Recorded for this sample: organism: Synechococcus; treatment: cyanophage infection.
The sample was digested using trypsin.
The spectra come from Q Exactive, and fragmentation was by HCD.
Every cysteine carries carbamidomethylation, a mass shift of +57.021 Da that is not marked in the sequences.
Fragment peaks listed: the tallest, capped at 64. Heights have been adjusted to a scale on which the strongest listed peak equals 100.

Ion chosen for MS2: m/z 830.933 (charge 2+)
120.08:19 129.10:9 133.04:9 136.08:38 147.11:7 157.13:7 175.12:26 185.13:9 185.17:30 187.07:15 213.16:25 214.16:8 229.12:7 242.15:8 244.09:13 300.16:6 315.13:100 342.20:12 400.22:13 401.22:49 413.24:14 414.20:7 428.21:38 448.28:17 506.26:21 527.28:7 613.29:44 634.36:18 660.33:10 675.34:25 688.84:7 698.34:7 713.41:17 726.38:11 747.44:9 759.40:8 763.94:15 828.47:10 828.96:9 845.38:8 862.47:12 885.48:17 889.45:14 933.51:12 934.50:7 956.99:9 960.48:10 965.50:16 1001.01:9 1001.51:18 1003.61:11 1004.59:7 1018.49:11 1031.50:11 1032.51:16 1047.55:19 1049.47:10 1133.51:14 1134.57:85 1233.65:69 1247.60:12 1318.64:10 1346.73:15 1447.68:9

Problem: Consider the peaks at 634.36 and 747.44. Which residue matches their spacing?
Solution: The interval measures 113.08 and matches leucine or isoleucine (L/I), residue mass 113.08.

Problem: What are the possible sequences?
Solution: ADQIVSNADIWSTLK, probability 0.99

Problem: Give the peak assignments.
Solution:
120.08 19 ?
129.10 9 y1-H2O
133.04 9 ?
136.08 38 ?
147.11 7 y1
157.13 7 ?
175.12 26 ?
185.13 9 ?
185.17 30 ?
187.07 15 b2
213.16 25 ?
214.16 8 ?
229.12 7 ?
242.15 8 ?
244.09 13 ?
300.16 6 internal ADI
315.13 100 b3
342.20 12 ?
400.22 13 a4
401.22 49 ?
413.24 14 ?
414.20 7 internal NADI
428.21 38 b4
448.28 17 y4
506.26 21 ?
527.28 7 b5
613.29 44 ?
634.36 18 y5
660.33 10 ?
675.34 25 ?
688.84 7 ?
698.34 7 ?
713.41 17 ?
726.38 11 ?
747.44 9 y6
759.40 8 ?
763.94 15 ?
828.47 10 ?
828.96 9 ?
845.38 8 ?
862.47 12 y7
885.48 17 ?
889.45 14 ?
933.51 12 y8
934.50 7 ?
956.99 9 ?
960.48 10 ?
965.50 16 ?
1001.01 9 ?
1001.51 18 ?
1003.61 11 ?
1004.59 7 ?
1018.49 11 ?
1031.50 11 ?
1032.51 16 ?
1047.55 19 y9
1049.47 10 ?
1133.51 14 ?
1134.57 85 y10
1233.65 69 y11
1247.60 12 ?
1318.64 10 ?
1346.73 15 y12
1447.68 9 ?

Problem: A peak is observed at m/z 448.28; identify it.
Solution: m/z 448.28 corresponds to y4, i.e. the last 4 residues (STLK), charge 1+.

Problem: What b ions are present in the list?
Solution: b2, b3, b4 and b5.

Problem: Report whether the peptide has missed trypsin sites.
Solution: No site was missed.

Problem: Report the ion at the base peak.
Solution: The ion at m/z 315.13 is b3, corresponding to the first 3 residues (ADQ), charge 1+.